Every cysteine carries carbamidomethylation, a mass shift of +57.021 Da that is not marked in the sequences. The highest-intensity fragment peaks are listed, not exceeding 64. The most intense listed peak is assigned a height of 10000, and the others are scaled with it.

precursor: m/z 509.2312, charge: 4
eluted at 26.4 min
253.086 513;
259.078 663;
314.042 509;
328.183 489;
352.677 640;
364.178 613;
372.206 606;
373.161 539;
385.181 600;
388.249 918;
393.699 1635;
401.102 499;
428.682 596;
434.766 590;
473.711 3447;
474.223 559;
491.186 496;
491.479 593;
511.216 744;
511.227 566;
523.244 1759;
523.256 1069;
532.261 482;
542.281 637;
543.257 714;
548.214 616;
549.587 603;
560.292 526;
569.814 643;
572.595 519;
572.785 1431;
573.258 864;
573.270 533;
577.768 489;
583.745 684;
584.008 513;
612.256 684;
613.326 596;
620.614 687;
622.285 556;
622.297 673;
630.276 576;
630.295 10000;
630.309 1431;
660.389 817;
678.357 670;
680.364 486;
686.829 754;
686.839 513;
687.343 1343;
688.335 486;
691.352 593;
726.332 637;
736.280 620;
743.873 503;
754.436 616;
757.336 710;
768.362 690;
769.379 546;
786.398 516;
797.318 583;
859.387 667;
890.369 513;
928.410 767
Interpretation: GVSGSCNIDVVCPEGDGRR
Reliability: confident
Modified residues: only the fixed ones; Calculated mass: 2032.9055 Da; Matched intensity: 46%; Bond coverage: 10 of 18; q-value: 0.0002; Protein: Protease 1 (P15636); Protein positions: 206-224; Observed mass: 2032.896 Da
Peak labels: 630.295 (y11^2+), 473.711 (y8^2+), 523.244 (y9^2+), 393.699 (y7^2+), 572.785 (y10^2+), 388.249 (y3), 928.410 (y8-H2O), 543.257 (y5-NH3), 757.336 (b8-H2O), 542.281 (y5-H2O), 548.214 (b6), 549.587 (y14^3+), 385.181 (y7-NH3^2+), 560.292 (y5), 786.398 (y7), 686.839 (y12^2+), 890.369 (b9)

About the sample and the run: The origin of the sample is Candidatus Lokiarchaeum ossiferum. Proteins were cut into peptides with trypsin. Which instrument? timsTOF HT.